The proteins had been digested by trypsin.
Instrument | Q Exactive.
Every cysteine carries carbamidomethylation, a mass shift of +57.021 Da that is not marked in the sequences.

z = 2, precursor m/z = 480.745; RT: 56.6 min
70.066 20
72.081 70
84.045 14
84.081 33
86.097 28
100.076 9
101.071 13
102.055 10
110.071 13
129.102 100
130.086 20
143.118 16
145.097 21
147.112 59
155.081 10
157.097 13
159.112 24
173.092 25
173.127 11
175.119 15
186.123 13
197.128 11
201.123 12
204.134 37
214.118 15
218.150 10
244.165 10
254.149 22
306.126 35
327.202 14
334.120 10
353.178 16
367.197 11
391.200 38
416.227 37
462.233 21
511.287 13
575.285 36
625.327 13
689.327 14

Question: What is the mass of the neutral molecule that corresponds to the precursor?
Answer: Neutral mass: 959.475 Da; formula: (m/z − 1.00728) × 2.

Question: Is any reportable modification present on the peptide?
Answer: Yes. Mods: oxidation on M8.

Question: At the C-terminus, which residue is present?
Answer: K, lysine.

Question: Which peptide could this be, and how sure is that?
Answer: ATVNPSPM[Oxidation]K
Estimated probability: 99%

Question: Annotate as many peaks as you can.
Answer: {"imm. P": 70.066, "imm. V": 72.081, "imm. K-NH3": 84.081, "y1-H2O": 129.102, "y1-NH3": 130.086, "a2": 145.097, "y1": 147.112, "b2-H2O": 155.081, "b2": 173.092, "a3": 244.165, "b3-H2O": 254.149, "y3-CH4SO": 327.202, "y3": 391.200, "y5-CH4SO": 511.287, "y5": 575.285, "y6-CH4SO": 625.327, "y6": 689.327}

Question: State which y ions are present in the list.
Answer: y1, y3, y5 and y6.

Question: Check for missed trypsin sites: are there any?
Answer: Missed cleavages: none.

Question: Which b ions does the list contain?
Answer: b2.

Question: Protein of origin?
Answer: Nuclear casein kinase and cyclin-dependent kinase substrate 1 (nucks1a, Q66I37), residues 224 to 232.